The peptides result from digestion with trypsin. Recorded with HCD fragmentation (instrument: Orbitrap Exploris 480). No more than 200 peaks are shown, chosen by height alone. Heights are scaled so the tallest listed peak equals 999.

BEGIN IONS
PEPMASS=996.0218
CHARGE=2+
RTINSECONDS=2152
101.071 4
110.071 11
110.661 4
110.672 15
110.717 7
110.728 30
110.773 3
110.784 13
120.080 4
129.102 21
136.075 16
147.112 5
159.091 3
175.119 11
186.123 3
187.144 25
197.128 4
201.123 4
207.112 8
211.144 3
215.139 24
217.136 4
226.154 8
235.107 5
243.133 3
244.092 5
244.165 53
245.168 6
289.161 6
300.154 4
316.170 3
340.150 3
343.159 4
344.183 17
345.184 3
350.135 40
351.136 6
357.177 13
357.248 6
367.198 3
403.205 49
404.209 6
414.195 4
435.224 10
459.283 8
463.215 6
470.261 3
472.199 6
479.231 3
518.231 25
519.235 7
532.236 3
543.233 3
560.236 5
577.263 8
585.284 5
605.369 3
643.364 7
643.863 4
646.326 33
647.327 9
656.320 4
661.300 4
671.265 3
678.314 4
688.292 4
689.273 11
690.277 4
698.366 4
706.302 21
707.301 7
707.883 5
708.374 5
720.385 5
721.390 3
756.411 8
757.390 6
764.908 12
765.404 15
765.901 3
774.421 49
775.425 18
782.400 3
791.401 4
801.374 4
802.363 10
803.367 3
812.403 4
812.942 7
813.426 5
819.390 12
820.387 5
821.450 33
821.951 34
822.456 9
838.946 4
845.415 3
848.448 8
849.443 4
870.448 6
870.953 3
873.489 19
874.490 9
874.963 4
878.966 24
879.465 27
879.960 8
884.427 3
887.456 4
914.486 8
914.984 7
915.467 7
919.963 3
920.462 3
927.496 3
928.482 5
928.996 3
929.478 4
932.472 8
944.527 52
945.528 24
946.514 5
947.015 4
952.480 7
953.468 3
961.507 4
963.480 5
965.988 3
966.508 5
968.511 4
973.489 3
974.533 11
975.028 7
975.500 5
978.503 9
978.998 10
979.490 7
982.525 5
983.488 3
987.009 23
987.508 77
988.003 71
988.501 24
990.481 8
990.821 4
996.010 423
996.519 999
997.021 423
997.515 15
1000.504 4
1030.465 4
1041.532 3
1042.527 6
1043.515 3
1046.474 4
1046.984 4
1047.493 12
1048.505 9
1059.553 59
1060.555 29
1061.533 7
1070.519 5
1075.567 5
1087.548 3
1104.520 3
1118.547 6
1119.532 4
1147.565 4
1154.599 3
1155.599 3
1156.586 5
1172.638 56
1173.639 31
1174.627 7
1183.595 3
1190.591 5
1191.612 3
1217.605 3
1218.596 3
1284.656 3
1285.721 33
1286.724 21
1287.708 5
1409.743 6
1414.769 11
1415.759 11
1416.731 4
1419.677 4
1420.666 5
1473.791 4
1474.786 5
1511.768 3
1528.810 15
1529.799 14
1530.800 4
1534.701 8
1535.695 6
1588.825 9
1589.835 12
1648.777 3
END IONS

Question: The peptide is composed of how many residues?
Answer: The peptide has 18 residues.

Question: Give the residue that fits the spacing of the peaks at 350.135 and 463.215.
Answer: The peaks are 113.080 apart, matching leucine or isoleucine (L/I) with residue mass 113.084.

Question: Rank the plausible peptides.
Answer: YADLNELLDAVKKDNGGR (probable)

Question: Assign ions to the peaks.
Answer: 136.075 is imm Y, 175.119 is y(1), 207.112 is a(2), 235.107 is b(2), 243.133 is internal EL, 244.092 is internal NE, 289.161 is y(3), 300.154 is internal ADL, 343.159 is internal DLN, 350.135 is b(3), 351.136 is b(3) 13C, 357.177 is internal LNE, 403.205 is y(4), 404.209 is y(4) 13C, 414.195 is internal ADLN, 435.224 is a(4), 463.215 is b(4), 470.261 is internal LNEL, 518.231 is y(5), 519.235 is y(5) 13C, 560.236 is b(5)-NH3, 577.263 is b(5), 643.364 is y(12) 2+, 643.863 is y(12) 2+ 13C, 646.326 is y(6), 647.327 is y(6) 13C, 678.314 is a(6), 688.292 is b(6)-H2O, 689.273 is b(6)-NH3, 690.277 is b(6)-NH3 13C, 706.302 is b(6), 707.301 is b(6) 13C, 707.883 is y(13) 2+, 756.411 is y(7)-H2O, 757.390 is y(7)-NH3, 764.908 is y(14) 2+, 765.404 is y(14) 2+ 13C, 765.901 is y(14) 2+ 13C2, 774.421 is y(7), 775.425 is y(7) 13C, 801.374 is b(7)-H2O, 802.363 is b(7)-NH3, 803.367 is b(7)-NH3 13C, 812.942 is y(15)-NH3 2+, 819.390 is b(7), 820.387 is b(7) 13C, 821.450 is y(15) 2+, 821.951 is y(15) 2+ 13C, 822.456 is y(15) 2+ 13C2, 870.448 is y(16)-NH3 2+, 870.953 is y(16)-NH3 2+ 13C, 873.489 is y(8), 874.490 is y(8) 13C, 878.966 is y(16) 2+, 879.465 is y(16) 2+ 13C, 879.960 is y(16) 2+ 13C2, 914.486 is y(17) 2+, 914.984 is y(17) 2+ 13C, 927.496 is y(9)-NH3, 932.472 is b(8), 944.527 is y(9), 945.528 is y(9) 13C, 987.009 is p-H2O 2+, 987.508 is p-NH3 2+, 988.003 is p-NH3 2+ 13C, 988.501 is p-NH3 2+ 13C2, 996.010 is p 2+, 996.519 is p 2+ 13C, 997.021 is p 2+ 13C2, 997.515 is p 2+ 13C3, 1030.465 is b(9)-NH3, 1041.532 is y(10)-H2O, 1042.527 is y(10)-NH3, 1047.493 is b(9), 1048.505 is b(9) 13C, 1059.553 is y(10), 1060.555 is y(10) 13C, 1118.547 is b(10), 1155.599 is y(11)-NH3, 1172.638 is y(11), 1173.639 is y(11) 13C, 1217.605 is b(11), 1285.721 is y(12), 1286.724 is y(12) 13C, 1414.769 is y(13), 1473.791 is b(13), 1474.786 is b(13) 13C, 1511.768 is y(14)-NH3, 1528.810 is y(14), 1588.825 is b(14), 1589.835 is b(14) 13C
Probably mixed in: TLELDDNDNLQDTFIPK, charge 2, m/z 995.99; its peaks: 147.112 is y(1), 215.139 is b(2), 244.165 is y(2), 344.183 is b(3), 357.248 is y(3), 605.369 is y(5), 848.448 is y(7), 1419.677 is y(12), 1534.701 is y(13)